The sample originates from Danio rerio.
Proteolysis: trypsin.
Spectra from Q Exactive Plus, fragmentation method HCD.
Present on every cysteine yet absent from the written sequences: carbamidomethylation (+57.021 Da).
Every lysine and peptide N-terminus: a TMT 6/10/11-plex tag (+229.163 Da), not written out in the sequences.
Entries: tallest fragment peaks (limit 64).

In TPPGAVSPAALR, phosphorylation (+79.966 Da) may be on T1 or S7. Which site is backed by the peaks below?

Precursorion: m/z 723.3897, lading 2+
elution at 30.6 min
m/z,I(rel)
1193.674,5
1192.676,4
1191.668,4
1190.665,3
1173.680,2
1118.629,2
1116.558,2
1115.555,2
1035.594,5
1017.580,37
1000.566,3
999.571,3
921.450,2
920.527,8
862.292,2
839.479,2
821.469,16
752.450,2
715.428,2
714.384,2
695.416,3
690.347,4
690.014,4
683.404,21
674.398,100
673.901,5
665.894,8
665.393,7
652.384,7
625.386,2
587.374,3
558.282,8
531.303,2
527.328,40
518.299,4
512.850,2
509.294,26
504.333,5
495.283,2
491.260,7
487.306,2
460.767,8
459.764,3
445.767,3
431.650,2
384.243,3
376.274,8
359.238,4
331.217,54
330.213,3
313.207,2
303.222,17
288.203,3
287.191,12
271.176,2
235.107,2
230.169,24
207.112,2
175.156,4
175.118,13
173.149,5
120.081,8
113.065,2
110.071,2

Looking at b1 at 331.217, y11++ at 558.282 and y9 at 921.450, the match is with S7, not with T1. Result: site S7, TPPGAVS(+79.97)PAALR.

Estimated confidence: 99%
Peak labels: precursor-H3PO4++ at 674.398; b1 at 331.217; y5 at 527.328; y11-H3PO4 at 1017.580; y11-H3PO4++ at 509.294; tag ion at 230.169; a1 at 303.222; b7-H3PO4 at 821.469; y1 at 175.118; y10-H3PO4++ at 460.767; y10-H3PO4 at 920.527; y11++ at 558.282; y3 at 359.238; y2 at 288.203; y7-H3PO4 at 695.416; y9 at 921.450; b11-H3PO4 at 1173.680; b6 at 752.450; precursor-H2O++ at 714.384; y11 isotope at 1116.558; y11 at 1115.555; y2-NH3 at 271.176